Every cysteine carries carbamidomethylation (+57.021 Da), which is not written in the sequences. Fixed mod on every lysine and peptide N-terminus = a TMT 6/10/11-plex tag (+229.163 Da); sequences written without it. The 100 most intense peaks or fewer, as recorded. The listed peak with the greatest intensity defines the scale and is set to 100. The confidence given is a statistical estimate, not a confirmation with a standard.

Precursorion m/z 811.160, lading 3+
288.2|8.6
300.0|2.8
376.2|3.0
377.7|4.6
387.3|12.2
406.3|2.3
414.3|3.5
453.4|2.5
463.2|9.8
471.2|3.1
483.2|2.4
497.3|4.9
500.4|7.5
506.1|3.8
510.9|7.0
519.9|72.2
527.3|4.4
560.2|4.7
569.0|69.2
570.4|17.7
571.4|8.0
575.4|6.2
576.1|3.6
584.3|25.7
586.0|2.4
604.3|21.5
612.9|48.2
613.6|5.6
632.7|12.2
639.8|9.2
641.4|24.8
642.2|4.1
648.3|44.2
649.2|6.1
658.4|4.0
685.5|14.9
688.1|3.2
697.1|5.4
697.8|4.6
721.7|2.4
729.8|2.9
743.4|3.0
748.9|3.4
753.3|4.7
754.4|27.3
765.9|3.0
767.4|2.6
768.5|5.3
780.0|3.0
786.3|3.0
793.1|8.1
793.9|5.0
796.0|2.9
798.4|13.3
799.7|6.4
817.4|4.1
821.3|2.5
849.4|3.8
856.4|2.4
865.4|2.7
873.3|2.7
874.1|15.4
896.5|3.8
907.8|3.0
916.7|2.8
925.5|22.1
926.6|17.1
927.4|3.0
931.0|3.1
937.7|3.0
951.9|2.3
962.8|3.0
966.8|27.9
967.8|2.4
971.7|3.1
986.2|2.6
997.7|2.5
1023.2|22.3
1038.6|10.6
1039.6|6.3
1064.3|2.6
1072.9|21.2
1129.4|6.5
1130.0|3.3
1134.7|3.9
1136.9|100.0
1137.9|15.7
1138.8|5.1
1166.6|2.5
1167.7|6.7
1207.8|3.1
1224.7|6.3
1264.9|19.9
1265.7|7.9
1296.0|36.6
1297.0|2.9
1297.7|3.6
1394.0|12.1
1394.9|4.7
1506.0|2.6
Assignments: 288.2 [y2], 387.3 [y3], 500.4 [y4], 685.5 [y6], 798.4 [y7], 1136.9 [y10], 569.0 [y10++], 1207.8 [y11], 1264.9 [y12], 632.7 [y12++], 1394.0 [y13], 414.3 [b2], 471.2 [b3], 570.4 [b4], 641.4 [b5], 925.5 [b8], 1038.6 [b9], 519.9 [b9++], 1167.7 [b10], 584.3 [b10++], 1224.7 [b11], 612.9 [b11++], 1296.0 [b12], 648.3 [b12++], 1506.0 [b14], 874.1 [b16++], 966.8 [b18++], 1023.2 [b19++], 1072.9 [b20++], 604.3 [y11++ or b11-H2O++], 639.8 [b12-H2O++ or b12-NH3++], 754.4 [b6 or y14++], 642.2 [b5 iso1], 1137.9 [y10 iso1], 1265.7 [y12 iso1], 1297.0 [b12 iso1], 1394.9 [y13 iso1]
Proposed peptide: ALGVALGNIEGAPIQLNALVLR
Match confidence: 99%
PTMs: only the fixed ones
Matched intensity: 75%
Bond coverage: 15 of 21
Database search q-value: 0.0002
Source protein: Vacuolar protein sorting-associated protein 13 (PAPYR_3397, A0ABQ8UMH0)
Taxon: Paratrimastix pyriformis
Neutral mass: 2430.458 Da
Stretches of unproven order: A1-L2, L6-N8, P13-I14, N17-A18, L21-R22

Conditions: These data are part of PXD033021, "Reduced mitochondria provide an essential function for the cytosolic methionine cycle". Sample species: Paratrimastix pyriformis. The sample: material: cells; tmt channels: differential centrifugation subcellular fractions (LOPIT). The enzyme used for digestion was trypsin. Fragmentation: CID; instrument: Orbitrap Fusion. Fragment m/z values are accurate only to about 0.5.